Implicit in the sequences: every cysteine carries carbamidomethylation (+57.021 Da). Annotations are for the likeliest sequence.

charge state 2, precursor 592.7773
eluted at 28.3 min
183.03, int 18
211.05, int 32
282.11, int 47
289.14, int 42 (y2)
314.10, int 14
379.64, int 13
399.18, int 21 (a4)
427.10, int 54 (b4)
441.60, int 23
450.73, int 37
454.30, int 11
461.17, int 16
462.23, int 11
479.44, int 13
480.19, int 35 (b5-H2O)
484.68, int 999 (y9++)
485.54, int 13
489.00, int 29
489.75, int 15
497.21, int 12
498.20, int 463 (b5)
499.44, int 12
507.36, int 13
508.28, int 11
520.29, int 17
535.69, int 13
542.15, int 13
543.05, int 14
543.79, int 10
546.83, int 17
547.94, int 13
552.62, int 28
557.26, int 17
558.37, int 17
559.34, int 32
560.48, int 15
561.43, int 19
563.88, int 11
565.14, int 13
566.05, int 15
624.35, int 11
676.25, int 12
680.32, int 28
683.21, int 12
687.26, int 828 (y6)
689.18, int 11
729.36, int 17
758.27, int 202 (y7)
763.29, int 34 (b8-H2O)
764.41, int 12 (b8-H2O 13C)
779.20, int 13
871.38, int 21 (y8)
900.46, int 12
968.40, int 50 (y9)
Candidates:
1. TDPLAPEGDNR | 0.99
Mods: none
Intensity explained: 79%
Cleavages seen: 5 of 10
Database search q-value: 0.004
Precursor neutral mass: 1183.540 Da

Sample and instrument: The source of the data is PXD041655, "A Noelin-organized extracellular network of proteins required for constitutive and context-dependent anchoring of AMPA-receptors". Organisms in this study: Mus musculus and Rattus norvegicus. Protease used: trypsin. Fragmentation mode: CID. Fragment masses are of low resolution, good to about 0.5 m/z.